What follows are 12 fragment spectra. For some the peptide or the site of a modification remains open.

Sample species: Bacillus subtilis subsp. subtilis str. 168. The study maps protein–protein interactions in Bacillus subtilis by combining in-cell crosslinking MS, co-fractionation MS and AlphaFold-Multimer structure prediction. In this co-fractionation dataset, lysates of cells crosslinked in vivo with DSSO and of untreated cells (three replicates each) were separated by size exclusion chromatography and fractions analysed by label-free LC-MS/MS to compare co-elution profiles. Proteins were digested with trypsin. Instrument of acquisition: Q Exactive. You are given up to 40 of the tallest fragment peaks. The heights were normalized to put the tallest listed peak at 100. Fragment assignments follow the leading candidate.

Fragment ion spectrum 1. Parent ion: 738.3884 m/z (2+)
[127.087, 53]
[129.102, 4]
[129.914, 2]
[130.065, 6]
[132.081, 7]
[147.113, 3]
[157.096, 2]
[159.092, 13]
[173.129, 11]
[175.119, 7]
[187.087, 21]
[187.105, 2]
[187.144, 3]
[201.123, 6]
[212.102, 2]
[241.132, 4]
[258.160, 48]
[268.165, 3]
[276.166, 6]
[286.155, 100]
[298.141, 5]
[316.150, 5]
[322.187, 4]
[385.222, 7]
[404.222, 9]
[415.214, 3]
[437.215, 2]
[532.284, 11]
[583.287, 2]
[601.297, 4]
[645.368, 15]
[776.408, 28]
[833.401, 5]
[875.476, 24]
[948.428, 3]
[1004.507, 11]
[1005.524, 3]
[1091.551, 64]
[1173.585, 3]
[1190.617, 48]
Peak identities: y1 at 175.119, y2 at 276.166, y3 at 404.222, y4 at 532.284, y5 at 645.368, y6 at 776.408, y7 at 875.476, y9 at 1091.551, y10 at 1190.617, b2 at 286.155, b3 at 385.222, b5 at 601.297, y10-NH3 at 1173.585, b5-H2O at 583.287, a2 at 258.160, internal VSE-H2O at 298.141, internal VSE at 316.150, imm(W) at 159.092
Peptide matches:
#1 VWVSEVMLQQTR, almost certain, 99%
Matched intensity: 71%
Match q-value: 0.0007

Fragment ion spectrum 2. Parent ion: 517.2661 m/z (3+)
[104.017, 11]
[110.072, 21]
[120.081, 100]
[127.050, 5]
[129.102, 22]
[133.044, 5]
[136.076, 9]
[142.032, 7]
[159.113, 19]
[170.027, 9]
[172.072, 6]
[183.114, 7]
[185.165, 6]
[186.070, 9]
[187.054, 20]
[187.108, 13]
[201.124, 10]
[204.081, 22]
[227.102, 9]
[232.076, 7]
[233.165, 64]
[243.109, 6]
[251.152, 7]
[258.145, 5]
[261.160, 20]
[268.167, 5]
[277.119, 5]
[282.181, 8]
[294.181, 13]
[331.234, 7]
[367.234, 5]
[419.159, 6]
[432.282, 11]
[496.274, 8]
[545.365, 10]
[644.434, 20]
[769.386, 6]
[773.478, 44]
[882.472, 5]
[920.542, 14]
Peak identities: y2 at 294.181, y6 at 769.386, y7 at 882.472, b2 at 232.076, y1-H2O at 129.102, a2 at 204.081, imm(H) at 110.072, imm(F) at 120.081
Peptide matches:
#1 GC[+71.0371]SVLHLDFNVFK, highly likely, 90%

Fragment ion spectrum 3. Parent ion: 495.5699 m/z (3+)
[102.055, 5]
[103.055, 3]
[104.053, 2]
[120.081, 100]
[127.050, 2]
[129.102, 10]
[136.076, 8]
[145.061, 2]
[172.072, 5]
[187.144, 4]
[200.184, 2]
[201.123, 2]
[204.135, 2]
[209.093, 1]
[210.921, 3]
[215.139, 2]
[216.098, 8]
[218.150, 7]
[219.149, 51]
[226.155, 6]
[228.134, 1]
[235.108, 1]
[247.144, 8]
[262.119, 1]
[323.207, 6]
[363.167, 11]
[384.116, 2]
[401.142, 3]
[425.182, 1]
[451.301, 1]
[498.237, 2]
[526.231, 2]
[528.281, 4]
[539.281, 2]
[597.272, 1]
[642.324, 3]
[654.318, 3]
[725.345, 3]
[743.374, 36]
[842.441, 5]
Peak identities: y5 at 539.281, y6 at 654.318, y7 at 725.345, y1-H2O at 129.102, imm(E) at 102.055, imm(M) at 104.053, imm(F) at 120.081
Peptide matches:
#1 IISGEMEADSGTFK, about even, 60%

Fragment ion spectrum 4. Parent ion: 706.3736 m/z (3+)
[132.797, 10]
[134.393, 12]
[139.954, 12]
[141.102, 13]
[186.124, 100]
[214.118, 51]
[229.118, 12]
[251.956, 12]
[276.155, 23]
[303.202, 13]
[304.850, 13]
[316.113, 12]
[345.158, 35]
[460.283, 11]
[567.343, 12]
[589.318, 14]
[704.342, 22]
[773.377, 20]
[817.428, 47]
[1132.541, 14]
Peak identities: y2 at 276.155, y5 at 589.318, y6 at 704.342, y7 at 817.428, b2 at 214.118, b3 at 345.158, b7 at 773.377, a2 at 186.124, internal LD at 229.118, internal DEA at 316.113
Peptide matches:
#1 NVMVTLDVLESVIDEAIEK, highly likely, 90%
Matched intensity: 73%
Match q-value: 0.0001

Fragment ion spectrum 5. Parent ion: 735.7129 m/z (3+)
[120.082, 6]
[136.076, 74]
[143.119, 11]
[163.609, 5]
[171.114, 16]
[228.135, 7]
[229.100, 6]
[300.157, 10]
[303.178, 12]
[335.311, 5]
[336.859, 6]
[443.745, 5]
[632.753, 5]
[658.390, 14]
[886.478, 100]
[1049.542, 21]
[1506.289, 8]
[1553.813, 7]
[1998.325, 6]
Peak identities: y2 at 303.178, y5 at 658.390, y7 at 886.478, y7^2 at 443.745, y8 at 1049.542, b2 at 171.114, b3 at 300.157, a2 at 143.119, internal PM at 229.100, imm(Y) at 136.076
Peptide matches:
#1 VAELSDQLSNVYPMLLEQR, highly likely, 90%
Matched intensity: 83%
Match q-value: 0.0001

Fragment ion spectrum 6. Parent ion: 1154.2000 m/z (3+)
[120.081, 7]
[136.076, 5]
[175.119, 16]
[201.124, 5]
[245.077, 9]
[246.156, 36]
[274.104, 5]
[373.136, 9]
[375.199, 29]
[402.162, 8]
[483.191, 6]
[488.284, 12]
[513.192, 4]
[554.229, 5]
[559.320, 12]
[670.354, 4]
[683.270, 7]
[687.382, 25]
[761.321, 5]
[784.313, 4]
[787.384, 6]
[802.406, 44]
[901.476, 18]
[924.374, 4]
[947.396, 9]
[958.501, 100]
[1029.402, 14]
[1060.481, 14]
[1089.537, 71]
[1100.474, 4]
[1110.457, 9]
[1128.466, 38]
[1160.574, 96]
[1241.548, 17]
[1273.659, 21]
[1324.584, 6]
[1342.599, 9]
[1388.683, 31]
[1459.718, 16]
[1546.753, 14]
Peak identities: y1 at 175.119, y2 at 246.156, y3 at 375.199, y4 at 488.284, y5 at 559.320, y6 at 687.382, y7 at 802.406, y8 at 901.476, y9 at 958.501, y10 at 1089.537, y11 at 1160.574, y12 at 1273.659, y13 at 1388.683, y14 at 1459.718, y15 at 1546.753, b4 at 483.191, b5 at 554.229, b6 at 683.270, b7 at 784.313, b9 at 1029.402, b10 at 1128.466, b11 at 1241.548, b12 at 1342.599, y6-NH3 at 670.354, b10-H2O at 1110.457, b12-H2O at 1324.584, a10 at 1100.474, internal SI at 201.124, internal DE at 245.077, internal SAD at 274.104, internal DEQ at 373.136, internal QSAD at 402.162, imm(F) at 120.081, imm(Y) at 136.076
Peptide matches:
#1 YGFDAETC[+71.0371]AVLTSIDEQSADIAMGVDQALEAR, highly likely, 90%

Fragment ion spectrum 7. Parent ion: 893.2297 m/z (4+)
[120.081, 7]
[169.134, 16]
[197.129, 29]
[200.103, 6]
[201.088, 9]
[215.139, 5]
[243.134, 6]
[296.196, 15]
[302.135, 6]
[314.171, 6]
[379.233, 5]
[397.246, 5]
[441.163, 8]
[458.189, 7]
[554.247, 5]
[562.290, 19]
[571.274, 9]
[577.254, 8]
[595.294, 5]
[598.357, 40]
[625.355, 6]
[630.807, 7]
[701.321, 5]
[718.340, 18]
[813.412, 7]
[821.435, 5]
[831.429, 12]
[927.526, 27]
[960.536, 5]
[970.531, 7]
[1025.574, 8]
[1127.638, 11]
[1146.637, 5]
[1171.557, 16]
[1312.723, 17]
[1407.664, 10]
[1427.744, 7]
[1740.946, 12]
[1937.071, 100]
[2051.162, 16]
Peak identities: y6 at 598.357, y10 at 927.526, y12 at 1127.638, y14 at 1312.723, y15 at 1427.744, y17^2 at 821.435, y18 at 1740.946, y20 at 1937.071, y21^2 at 1025.574, y23^2 at 1146.637, b2 at 200.103, b4 at 458.189, b5 at 571.274, b6 at 718.340, b7 at 831.429, b13 at 1407.664, y20-NH3^2 at 960.536, b4-NH3 at 441.163, b5-NH3 at 554.247, b6-NH3 at 701.321, b7-H2O at 813.412, internal PV-CO at 169.134, internal PV at 197.129, internal AE at 201.088, internal TL at 215.139, internal EI at 243.134, internal PVV at 296.196, internal TAE at 302.135, internal AEI at 314.171, internal PVVT at 397.246, internal PVVTLD at 625.355, imm(F) at 120.081
Peptide matches:
#1 QAEEIFISSTTAEIIPVVTLDGQSIGSGKPGPVTK, highly likely, 90%
Matched intensity: 84%
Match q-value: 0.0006

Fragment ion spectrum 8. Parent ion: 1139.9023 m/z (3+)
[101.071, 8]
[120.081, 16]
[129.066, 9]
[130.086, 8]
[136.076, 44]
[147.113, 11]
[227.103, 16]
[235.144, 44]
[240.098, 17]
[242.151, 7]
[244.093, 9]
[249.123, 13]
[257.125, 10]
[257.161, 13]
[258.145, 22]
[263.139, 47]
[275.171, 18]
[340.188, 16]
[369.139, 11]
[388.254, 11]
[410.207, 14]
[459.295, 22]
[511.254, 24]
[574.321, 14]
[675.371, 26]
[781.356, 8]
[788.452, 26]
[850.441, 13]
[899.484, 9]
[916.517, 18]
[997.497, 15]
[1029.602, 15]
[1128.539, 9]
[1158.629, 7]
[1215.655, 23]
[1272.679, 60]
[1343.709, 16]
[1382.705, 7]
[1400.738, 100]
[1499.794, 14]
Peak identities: y1 at 147.113, y2 at 275.171, y3 at 388.254, y4 at 459.295, y5 at 574.321, y6 at 675.371, y7 at 788.452, y8 at 916.517, y9 at 1029.602, y10 at 1158.629, y11 at 1215.655, y12 at 1272.679, y13 at 1343.709, y14 at 1400.738, y15 at 1499.794, b2 at 263.139, b3 at 410.207, b4 at 511.254, b7 at 850.441, b8 at 997.497, b9 at 1128.539, y1-NH3 at 130.086, y2-H2O at 257.161, y2-NH3 at 258.145, y8-NH3 at 899.484, y14-H2O at 1382.705, a2 at 235.144, internal GA at 129.066, internal PE at 227.103, internal IQ at 242.151, internal GGE at 244.093, internal FT at 249.123, internal QQ at 257.125, internal PEI at 340.188, internal PEIFMY at 781.356, imm(Q) at 101.071, imm(F) at 120.081, imm(Y) at 136.076
Peptide matches:
#1 YVFTPEIFMYLEEQQVGAGGEIQLTDAIQK, almost certain, 99%
Matched intensity: 96%
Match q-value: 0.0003

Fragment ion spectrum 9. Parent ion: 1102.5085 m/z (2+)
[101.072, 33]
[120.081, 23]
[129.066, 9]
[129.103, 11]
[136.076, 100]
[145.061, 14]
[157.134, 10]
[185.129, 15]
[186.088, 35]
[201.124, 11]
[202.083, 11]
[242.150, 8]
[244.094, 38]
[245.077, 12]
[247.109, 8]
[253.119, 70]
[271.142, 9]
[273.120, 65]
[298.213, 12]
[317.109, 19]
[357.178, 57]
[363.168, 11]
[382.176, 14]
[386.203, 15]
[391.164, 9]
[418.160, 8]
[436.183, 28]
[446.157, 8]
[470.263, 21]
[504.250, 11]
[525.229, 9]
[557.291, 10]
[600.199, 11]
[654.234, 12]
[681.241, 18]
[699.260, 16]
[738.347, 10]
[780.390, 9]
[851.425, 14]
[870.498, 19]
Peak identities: y2 at 253.119, y5 at 525.229, b2 at 202.083, b3 at 317.109, b4 at 446.157, y3-H2O at 363.168, b6-NH3 at 600.199, b7-NH3 at 699.260, a4 at 418.160, internal NGV at 271.142, internal SGQ at 273.120, internal IDQ at 357.178, internal AYF at 382.176, internal LSGQ at 386.203, internal SGQY at 436.183, internal IDQL at 470.263, imm(Q) at 101.072, imm(F) at 120.081, imm(Y) at 136.076
Peptide matches:
#1 SNDENGVAYFIDQLLSGQYA, highly likely, 90%
Matched intensity: 64%
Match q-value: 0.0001

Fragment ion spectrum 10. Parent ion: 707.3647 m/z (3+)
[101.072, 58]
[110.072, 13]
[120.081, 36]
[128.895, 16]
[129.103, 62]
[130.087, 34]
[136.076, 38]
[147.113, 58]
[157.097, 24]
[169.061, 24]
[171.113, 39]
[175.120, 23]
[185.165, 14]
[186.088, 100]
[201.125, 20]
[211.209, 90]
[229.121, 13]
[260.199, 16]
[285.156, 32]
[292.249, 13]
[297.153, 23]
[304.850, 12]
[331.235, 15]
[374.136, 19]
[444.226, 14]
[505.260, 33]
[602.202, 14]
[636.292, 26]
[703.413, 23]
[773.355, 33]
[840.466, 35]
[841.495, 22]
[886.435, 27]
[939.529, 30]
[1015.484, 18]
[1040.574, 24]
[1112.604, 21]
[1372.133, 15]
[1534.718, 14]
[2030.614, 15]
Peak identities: y1 at 147.113, y2 at 260.199, y3 at 331.235, y6 at 703.413, y7 at 840.466, y8 at 939.529, y9 at 1040.574, b2 at 171.113, y1-H2O at 129.103, y1-NH3 at 130.087, b16-H2O^2 at 886.435, internal QGV at 285.156, internal SVWA at 444.226, imm(Q) at 101.072, imm(H) at 110.072, imm(F) at 120.081, imm(Y) at 136.076
Peptide matches:
#1 IGQGVEFDYATVHSVWAIK, highly likely, 90%
Matched intensity: 48%
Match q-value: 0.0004

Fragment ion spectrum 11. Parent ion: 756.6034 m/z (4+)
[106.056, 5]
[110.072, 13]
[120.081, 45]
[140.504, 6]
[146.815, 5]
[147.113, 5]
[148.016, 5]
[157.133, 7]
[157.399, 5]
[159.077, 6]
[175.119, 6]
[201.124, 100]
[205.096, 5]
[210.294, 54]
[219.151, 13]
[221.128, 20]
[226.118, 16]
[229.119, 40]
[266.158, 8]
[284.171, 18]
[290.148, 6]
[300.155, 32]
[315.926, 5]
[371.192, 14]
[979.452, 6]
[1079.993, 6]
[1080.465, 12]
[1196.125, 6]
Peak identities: y1 at 147.113, y2 at 284.171, y21^2 at 1079.993, b2 at 229.119, b3 at 300.155, b4 at 371.192, a2 at 201.124, internal FG at 205.096, internal AAF at 290.148, imm(H) at 110.072, imm(F) at 120.081
Peptide matches:
#1 DIAAFVTFGEGSSNQGDFHEGANFAAVHK, about even, 60%

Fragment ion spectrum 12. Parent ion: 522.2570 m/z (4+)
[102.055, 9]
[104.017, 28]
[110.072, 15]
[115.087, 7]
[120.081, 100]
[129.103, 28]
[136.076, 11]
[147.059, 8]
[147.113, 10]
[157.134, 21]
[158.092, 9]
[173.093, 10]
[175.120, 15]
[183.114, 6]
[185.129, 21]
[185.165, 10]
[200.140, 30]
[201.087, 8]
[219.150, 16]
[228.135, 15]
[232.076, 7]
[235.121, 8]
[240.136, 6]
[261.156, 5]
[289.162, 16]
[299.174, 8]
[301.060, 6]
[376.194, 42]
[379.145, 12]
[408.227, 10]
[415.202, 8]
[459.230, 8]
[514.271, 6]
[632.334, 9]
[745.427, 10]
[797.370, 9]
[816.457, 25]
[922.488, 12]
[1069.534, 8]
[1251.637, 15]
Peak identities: y1 at 175.120, y3 at 289.162, y4 at 376.194, b2 at 185.129, b9 at 1069.534, y1-NH3 at 158.092, y5-CH4SO at 459.230, b11-H2O at 1251.637, a2 at 157.134, internal AE-CO at 173.093, internal AE at 201.087, internal PH at 235.121, imm(E) at 102.055, imm(H) at 110.072, imm(F) at 120.081, imm(Y) at 136.076
Peptide matches:
#1 IAETEKYPHVTFFM(+15.99)SGGR, highly likely, 90%
Matched intensity: 52%
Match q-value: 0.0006